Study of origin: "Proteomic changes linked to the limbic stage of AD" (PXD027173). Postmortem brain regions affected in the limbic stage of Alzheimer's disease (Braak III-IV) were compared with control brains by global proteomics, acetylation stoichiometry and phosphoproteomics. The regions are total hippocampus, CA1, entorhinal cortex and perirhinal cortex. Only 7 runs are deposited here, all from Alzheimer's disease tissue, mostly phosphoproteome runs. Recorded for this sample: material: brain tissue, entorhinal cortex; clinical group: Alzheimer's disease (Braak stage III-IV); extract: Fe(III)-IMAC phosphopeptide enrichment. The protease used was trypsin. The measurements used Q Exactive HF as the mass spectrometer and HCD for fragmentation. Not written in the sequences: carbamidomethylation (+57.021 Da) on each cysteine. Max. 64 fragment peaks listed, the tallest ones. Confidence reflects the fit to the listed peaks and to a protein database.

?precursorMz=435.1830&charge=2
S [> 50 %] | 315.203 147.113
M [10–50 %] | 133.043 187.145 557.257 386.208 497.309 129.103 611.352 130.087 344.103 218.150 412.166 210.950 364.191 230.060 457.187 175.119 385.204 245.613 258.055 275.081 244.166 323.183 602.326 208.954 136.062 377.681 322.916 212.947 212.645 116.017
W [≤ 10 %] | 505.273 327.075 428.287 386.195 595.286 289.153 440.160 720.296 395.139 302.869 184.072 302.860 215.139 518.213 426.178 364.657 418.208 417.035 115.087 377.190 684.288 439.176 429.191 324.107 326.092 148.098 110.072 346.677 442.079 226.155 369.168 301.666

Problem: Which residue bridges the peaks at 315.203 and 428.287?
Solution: The spacing of 113.084 matches leucine or isoleucine (L/I), whose residue mass is 113.084.

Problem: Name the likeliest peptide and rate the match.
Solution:
#1 CNS(+79.97)LPAK: firm

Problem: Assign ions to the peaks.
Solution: y1-18 at 129.10; y1-17 at 130.09; a1 at 133.04; y1 at 147.11; y2 at 218.15; b2-17 at 258.06; b2 at 275.08; y3 at 315.20; b3-98 at 344.10; prec-98^2 at 386.20; prec-18^2 at 426.18; y4 at 428.29; b3 at 442.08; b4-98 at 457.19; y5-98 at 497.31; y5 at 595.29; y6-98 at 611.35